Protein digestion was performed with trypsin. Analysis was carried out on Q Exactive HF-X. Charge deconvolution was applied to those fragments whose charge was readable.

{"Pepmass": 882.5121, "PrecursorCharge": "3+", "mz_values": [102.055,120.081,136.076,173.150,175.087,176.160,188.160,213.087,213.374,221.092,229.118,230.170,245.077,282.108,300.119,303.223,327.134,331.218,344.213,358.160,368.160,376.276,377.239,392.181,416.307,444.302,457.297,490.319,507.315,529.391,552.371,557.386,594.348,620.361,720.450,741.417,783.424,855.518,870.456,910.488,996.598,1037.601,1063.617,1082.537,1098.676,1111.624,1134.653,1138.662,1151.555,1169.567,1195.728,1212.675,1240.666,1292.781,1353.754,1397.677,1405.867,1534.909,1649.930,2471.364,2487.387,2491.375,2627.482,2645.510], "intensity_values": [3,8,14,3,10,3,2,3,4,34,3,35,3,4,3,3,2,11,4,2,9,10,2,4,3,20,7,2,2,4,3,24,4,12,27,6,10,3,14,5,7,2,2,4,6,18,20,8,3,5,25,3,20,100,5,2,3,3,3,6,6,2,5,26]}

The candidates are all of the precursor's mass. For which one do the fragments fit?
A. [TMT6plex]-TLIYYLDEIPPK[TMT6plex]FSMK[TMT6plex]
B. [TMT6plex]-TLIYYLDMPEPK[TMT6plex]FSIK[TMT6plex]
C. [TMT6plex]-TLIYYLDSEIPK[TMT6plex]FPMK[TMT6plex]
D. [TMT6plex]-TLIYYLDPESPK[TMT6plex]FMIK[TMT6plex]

Answer: A
Looking at matched b and y ions, we get 18 for A, 9 for B, 10 for C and 9 for D.

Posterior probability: 0.99
Assignments: 1292.781 y7 | 230.170 whole tag | 720.450 b4 | 2645.510 precursor | 1195.728 y6 | 557.386 b3 | 1240.666 b8 | 444.302 b2 | 1111.624 b7 | 136.076 imm. Y | 331.218 b1 | 376.276 y1 | 120.081 imm. F | 996.598 b6 | 741.417 y4 | 1098.676 y5 | 1353.754 b9 | 392.181 int YLD | 594.348 y3 | 529.391 a3 | 229.118 int LD | 245.077 int DE | 416.307 a2 | 1405.867 y8 | 1649.930 y10 | 552.371 int PPK[TMT6plex] | 1212.675 a8 | 303.223 a1 | 102.055 imm. E | 1534.909 y9 | 507.315 y2 | 327.134 int YY | 358.160 int LDE